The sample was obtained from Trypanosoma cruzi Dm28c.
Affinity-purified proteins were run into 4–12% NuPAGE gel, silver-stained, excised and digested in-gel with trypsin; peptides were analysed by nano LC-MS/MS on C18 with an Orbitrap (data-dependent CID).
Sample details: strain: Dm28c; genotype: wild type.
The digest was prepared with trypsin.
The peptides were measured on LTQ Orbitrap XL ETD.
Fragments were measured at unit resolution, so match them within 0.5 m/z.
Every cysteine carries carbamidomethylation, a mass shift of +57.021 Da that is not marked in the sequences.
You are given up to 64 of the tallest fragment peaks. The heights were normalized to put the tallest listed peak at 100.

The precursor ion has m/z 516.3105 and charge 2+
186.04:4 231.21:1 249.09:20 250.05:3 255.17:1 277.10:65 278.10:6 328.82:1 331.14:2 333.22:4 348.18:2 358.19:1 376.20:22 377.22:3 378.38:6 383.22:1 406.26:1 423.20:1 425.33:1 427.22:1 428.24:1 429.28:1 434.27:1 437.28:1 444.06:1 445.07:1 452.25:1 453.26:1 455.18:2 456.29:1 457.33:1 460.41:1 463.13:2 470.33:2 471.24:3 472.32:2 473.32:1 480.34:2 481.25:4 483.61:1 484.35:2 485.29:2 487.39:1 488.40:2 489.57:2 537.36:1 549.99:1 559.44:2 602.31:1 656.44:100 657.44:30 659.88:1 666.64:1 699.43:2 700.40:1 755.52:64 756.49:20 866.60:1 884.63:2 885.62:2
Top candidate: FEVPLISVK
Chance of being right: 99%
Alternatives: none found
PTMs: none; Formula: C50H82N10O13; Monoisotopic mass: 1030.6063 Da; Matched intensity: 82%; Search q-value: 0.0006; Neutral mass: 1030.606 Da; Order not shown by the fragments: S7-K9
Fragment ions: 249.09 is a2; 277.10 is b2; 333.22 is y3; 376.20 is b3; 377.22 is b3 13C; 378.38 is y7++; 559.44 is y5; 656.44 is y6; 657.44 is y6 13C; 699.43 is b6; 700.40 is b6 13C; 755.52 is y7; 756.49 is y7 13C; 884.63 is y8